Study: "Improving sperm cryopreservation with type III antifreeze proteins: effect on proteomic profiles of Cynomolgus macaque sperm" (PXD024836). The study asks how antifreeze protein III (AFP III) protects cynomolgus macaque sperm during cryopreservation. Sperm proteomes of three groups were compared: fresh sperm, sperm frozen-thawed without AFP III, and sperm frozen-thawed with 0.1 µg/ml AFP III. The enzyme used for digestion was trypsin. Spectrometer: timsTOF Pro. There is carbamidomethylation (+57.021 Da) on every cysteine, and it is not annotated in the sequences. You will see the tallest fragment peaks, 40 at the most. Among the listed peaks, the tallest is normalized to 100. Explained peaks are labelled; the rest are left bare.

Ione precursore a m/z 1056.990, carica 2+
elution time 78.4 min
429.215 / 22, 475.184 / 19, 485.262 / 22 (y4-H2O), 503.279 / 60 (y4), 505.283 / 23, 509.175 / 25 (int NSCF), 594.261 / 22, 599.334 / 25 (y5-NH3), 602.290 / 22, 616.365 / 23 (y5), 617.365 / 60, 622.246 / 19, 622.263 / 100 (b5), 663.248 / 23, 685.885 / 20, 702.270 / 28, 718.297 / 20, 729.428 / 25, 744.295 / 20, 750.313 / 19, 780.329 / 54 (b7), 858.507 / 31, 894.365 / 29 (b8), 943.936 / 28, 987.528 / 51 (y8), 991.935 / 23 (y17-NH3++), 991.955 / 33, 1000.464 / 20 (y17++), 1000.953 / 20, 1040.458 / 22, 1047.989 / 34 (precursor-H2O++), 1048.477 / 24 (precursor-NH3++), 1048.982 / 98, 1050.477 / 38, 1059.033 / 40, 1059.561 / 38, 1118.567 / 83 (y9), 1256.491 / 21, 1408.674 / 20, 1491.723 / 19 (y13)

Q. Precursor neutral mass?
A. 2111.965 Da, i.e. (m/z − 1.00728) × 2.

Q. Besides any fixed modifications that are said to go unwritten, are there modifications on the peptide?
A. No, there is none to report.

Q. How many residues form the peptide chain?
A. Length: 18 residues.

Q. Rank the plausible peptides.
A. INSCFSANTMEEIIENLK - 0.99

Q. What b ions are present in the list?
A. b5, b7 and b8.

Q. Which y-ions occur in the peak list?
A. y4, y5, y8, y9, y13 and y17.

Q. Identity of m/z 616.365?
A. m/z 616.365: y5, the last 5 residues (IENLK), charge 1+.

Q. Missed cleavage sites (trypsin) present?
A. Missed cleavages: none.